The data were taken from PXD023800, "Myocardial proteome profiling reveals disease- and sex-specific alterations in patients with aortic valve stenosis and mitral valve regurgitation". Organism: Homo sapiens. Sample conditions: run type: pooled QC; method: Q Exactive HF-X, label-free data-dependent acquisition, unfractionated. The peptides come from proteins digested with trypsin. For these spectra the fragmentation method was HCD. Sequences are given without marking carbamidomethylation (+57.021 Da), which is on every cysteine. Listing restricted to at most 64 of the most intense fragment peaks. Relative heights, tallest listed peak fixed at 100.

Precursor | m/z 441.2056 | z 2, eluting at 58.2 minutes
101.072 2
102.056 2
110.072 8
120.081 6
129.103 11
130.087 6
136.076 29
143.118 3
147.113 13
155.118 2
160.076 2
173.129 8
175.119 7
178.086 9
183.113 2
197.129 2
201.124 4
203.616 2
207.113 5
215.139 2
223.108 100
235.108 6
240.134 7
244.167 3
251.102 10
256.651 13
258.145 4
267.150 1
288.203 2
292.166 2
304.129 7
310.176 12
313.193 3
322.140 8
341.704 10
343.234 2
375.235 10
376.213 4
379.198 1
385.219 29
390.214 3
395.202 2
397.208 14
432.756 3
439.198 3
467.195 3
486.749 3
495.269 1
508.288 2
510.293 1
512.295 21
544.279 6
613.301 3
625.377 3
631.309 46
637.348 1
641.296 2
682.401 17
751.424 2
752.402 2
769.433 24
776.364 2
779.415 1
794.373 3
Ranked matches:
#1 SYSFSYK (99%)
Modified residues: none; Chemical formula: C42H56N8O13; Calculated monoisotopic mass: 880.3967 Da; Precursor error: -0.0 ppm; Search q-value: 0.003; From protein: ATP synthase F(0) complex subunit f, mitochondrial (ATP5MF, P56134); Organism: Homo sapiens; Observed mass: 880.397 Da; Specificity: one end was not made by the enzyme
Ion assignments: 147.113 = y1; 310.176 = y2; 397.208 = y3; 544.279 = y4; 631.309 = y5; 794.373 = y6; 251.102 = b2; 129.103 = y1-H2O; 130.087 = y1-NH3; 292.166 = y2-H2O; 379.198 = y3-H2O; 613.301 = y5-H2O; 776.364 = y6-H2O; 467.195 = b4-H2O; 223.108 = a2; 207.113 = int(SF-CO); 235.108 = int(SF); 304.129 = int(SFS-H2O); 322.140 = int(SFS); 120.081 = immonium F; 136.076 = immonium Y